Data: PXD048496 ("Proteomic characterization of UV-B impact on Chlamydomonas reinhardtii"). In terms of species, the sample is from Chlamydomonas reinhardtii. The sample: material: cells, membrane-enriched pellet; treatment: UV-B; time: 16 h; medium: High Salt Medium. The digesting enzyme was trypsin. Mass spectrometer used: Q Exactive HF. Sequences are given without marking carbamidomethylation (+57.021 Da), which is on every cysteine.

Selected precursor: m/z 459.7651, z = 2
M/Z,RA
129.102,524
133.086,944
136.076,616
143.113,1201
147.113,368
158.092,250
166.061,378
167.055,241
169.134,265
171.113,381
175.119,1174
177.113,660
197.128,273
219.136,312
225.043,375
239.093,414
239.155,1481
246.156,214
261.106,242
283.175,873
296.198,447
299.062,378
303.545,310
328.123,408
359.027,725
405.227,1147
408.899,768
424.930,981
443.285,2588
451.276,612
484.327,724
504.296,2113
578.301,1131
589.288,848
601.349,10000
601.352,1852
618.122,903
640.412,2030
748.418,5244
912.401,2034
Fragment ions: y1 +R at 175.119 | y3 +VM at 405.227 | y4 +V at 504.296 | y5 +P at 601.349 | y6 +F at 748.418 | b2 +AV at 171.113 | y1-17 at 158.092 | internal PV-28 at 169.134 | internal PV at 197.128 | internal PVV at 296.198
Shortlist:
- AVFPVVMR (very strong, 99%)
Share of listed intensity explained: 46% | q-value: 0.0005 | From protein: Eukaryotic translation initiation factor 5B (CHLRE_02g078100v5, A0A2K3E0D8) | Location: 1525-1532 | Order not shown by the fragments: A1-V2, V6-M7